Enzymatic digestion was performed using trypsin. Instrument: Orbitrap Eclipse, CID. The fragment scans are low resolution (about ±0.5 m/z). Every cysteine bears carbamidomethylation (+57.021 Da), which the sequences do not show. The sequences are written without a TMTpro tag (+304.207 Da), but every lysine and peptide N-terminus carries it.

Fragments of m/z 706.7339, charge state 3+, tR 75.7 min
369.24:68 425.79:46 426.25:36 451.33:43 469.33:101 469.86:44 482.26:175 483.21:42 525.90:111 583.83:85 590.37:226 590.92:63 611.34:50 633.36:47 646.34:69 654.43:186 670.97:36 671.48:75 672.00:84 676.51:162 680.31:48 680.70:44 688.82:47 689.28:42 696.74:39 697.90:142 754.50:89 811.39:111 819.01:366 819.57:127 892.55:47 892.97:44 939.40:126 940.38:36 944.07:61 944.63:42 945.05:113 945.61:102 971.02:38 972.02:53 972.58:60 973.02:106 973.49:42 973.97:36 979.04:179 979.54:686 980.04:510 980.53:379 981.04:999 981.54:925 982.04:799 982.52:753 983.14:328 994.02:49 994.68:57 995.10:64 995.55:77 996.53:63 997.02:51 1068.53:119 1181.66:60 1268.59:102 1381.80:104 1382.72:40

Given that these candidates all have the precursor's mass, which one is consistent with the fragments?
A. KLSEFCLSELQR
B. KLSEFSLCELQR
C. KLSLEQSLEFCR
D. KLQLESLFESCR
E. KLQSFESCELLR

Option C, KLSLEQSLEFCR. How many b and y ions match? 8 for A, 8 for B, 21 for C, 11 for D and 7 for E.

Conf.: 99%
Matched peaks: b9²⁺ = 819.01, b5²⁺ = 590.37, b6²⁺ = 654.43, y3 = 482.26, b7²⁺ = 697.90, y7 = 939.40, y8 = 1068.53, b4²⁺ or y8-H2O²⁺ = 525.90, y6 = 811.39, b11²⁺ = 973.02, y11 = 1381.80, y10 = 1268.59, b3²⁺ = 469.33, b8²⁺ = 754.50, b1²⁺ = 369.24, y9 = 1181.66, y4 = 611.34, b10²⁺ = 892.55, b2²⁺ = 425.79, y3+i = 483.21, y11+i = 1382.72, y7+i = 940.38